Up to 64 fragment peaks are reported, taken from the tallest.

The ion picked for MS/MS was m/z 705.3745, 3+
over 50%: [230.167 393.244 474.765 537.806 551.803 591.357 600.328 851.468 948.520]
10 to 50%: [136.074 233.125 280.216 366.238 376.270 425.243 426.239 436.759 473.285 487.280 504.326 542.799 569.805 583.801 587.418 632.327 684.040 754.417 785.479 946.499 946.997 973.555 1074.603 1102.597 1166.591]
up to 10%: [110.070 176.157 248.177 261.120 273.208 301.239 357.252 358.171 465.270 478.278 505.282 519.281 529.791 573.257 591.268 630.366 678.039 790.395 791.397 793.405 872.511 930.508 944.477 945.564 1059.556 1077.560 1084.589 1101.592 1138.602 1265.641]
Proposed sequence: (tmt)-K(tmt)M(ox)DSTEPPYSQK(tmt)
Confidence in the match: 99%
Backbone bonds with an ion: 9 of 11
Protein's organism: Mus musculus
Specificity: one end was not made by the enzyme
Order taken from the database: M2-D3, S4-T5
What each peak is: Imm-Y = 136.07, tag ion = 230.17, PY-CO internal = 233.13, PY internal = 261.12, PPY internal = 358.17, y1 = 376.27, b3++ = 425.24, y5++ = 426.24, y6++ = 474.77, y2 = 504.33, b5++ = 519.28, PPYSQ internal = 573.26, b6++ = 583.80, b1 = 587.42, y3 = 591.36, b7++ = 632.33, prec-CH4SO+++ = 684.04, y4 = 754.42, b3-CH4SO = 785.48, y5 = 851.47, b4-CH4SO = 872.51, y6-H2O = 930.51, y6 = 948.52, b5-CH4SO = 973.56, y7-H2O = 1059.56, y7 = 1077.56, b6-CH4SO = 1102.60, a6 = 1138.60, b6 = 1166.59, y9 = 1265.64

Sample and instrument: Derived from Mus musculus. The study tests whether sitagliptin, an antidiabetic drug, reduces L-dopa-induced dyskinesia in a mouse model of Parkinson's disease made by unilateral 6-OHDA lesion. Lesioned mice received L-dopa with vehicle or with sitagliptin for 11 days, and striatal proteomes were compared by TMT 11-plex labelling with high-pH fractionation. Experimental condition: run type: fraction series; material: striatum; mixed conditions: vehicle + L-dopa and sitagliptin + L-dopa; fraction: fraction 01. Digested with trypsin. Instrument and fragmentation method: Orbitrap Exploris 240, HCD.